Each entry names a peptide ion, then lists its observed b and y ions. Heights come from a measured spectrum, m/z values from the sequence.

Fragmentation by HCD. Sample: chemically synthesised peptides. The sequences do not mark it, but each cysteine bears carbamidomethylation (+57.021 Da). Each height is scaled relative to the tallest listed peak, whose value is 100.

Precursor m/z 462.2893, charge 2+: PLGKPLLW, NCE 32
205.097 = 91 (y1)
211.144 = 75 (b2)
268.166 = 9 (b3)
303.702 = 13 (b6++)
318.181 = 40 (y2)
360.244 = 28 (b7++)
396.261 = 65 (b4)
493.313 = 9 (b5)
528.318 = 97 (y4)
606.397 = 26 (b6)
656.413 = 11 (y5)
713.434 = 100 (y6)
719.481 = 58 (b7)
826.519 = 66 (y7)

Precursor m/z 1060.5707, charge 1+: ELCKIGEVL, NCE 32
243.134 = 10 (b2)
403.165 = 57 (b3)
531.260 = 33 (b4)
644.344 = 100 (b5)
658.413 = 24 (y6)
701.365 = 35 (b6)
818.444 = 16 (y7)
830.408 = 36 (b7)
929.476 = 24 (b8)

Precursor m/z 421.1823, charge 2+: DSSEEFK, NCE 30
147.113 = 43 (y1)
203.066 = 29 (b2)
294.181 = 62 (y2)
320.153 = 2 (y5++)
363.669 = 1 (y6++)
423.224 = 23 (y3)
552.266 = 34 (y4)
639.298 = 100 (y5)
726.330 = 17 (y6)

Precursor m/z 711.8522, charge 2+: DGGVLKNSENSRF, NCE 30
230.077 = 41 (b3)
329.146 = 73 (b4)
442.230 = 14 (b5)
491.241 = 18 (y8++)
523.262 = 9 (y4)
547.783 = 41 (y9++)
597.317 = 5 (y10++)
625.828 = 9 (y11++)
629.313 = 9 (b12++)
652.305 = 9 (y5)
654.339 = 55 (y12++)
739.337 = 32 (y6)
853.380 = 100 (y7)
981.475 = 50 (y8)
1094.559 = 41 (y9)

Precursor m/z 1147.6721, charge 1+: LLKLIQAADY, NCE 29
182.081 = 1 (y1)
227.175 = 12 (b2)
297.108 = 5 (y2)
355.270 = 37 (b3)
368.145 = 3 (y3)
439.182 = 4 (y4)
468.354 = 100 (b4)
567.241 = 12 (y5)
581.438 = 58 (b5)
680.325 = 7 (y6)
709.497 = 29 (b6)
780.534 = 33 (b7)
793.409 = 3 (y7)
851.571 = 28 (b8)
921.504 = 15 (y8)
966.598 = 26 (b9)
1034.588 = 2 (y9)